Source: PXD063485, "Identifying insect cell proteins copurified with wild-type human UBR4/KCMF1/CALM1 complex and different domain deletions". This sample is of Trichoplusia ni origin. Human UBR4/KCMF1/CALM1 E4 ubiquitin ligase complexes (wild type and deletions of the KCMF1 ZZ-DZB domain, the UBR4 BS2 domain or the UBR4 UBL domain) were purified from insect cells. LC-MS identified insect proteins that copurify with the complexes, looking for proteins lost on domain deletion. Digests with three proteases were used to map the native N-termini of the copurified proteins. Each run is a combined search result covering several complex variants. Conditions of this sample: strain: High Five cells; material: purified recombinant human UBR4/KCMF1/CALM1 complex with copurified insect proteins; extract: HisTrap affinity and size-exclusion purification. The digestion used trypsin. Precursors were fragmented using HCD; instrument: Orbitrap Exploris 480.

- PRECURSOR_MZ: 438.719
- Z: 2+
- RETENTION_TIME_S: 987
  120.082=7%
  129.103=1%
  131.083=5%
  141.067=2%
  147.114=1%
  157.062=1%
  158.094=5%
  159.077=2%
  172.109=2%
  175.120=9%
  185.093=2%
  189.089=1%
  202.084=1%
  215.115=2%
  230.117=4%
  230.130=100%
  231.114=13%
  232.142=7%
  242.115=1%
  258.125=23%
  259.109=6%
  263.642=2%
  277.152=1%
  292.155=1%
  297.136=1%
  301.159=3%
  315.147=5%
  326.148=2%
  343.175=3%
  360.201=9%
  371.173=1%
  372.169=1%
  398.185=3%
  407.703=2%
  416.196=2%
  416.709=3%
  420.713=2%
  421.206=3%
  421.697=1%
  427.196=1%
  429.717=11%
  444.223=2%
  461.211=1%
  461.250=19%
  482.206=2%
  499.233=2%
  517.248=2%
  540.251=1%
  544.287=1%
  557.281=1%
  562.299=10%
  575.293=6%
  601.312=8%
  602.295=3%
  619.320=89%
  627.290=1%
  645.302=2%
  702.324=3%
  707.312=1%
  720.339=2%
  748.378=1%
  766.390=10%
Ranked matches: not identified